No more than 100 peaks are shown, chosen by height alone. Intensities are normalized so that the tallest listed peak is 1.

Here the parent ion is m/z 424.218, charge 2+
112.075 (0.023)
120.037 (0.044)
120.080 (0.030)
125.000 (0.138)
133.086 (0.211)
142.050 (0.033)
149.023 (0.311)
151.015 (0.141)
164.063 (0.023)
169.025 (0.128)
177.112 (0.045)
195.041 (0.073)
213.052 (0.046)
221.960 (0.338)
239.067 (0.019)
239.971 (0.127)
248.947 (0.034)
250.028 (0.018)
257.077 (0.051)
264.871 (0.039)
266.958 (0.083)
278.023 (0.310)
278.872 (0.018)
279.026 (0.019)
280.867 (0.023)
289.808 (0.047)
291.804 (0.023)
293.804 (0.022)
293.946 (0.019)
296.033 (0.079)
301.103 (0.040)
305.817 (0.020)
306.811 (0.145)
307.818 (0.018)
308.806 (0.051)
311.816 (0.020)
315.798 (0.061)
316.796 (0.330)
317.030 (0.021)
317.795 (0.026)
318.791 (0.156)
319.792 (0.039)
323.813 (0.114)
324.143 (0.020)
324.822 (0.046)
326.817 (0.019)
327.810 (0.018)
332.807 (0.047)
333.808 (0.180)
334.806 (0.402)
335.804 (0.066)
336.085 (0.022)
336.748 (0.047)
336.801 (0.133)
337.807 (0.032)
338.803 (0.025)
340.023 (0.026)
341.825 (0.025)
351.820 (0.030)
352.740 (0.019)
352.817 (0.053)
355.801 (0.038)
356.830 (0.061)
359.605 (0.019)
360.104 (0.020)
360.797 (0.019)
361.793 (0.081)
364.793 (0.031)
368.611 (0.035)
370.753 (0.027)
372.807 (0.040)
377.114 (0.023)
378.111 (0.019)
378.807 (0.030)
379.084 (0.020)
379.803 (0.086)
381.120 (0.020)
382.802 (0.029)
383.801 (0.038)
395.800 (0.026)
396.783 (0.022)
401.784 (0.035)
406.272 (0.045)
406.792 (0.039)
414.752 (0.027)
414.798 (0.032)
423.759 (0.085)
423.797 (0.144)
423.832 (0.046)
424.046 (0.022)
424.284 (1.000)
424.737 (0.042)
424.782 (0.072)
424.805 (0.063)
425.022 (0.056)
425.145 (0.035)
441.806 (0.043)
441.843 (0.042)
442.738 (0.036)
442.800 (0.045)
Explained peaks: none
Match: unassigned
Measured neutral mass: 846.421 Da

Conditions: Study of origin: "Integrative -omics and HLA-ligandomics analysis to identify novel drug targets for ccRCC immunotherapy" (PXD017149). Organism(s): Homo sapiens. Sample details: material: tumor tissue; clinical group: clear cell renal cell carcinoma; extract: HLA class II peptides (Tü39 and L243 immunoprecipitation). A protease was not used on the sample before the peptides were measured. The instrument was LTQ Orbitrap, and the fragmentation method was HCD.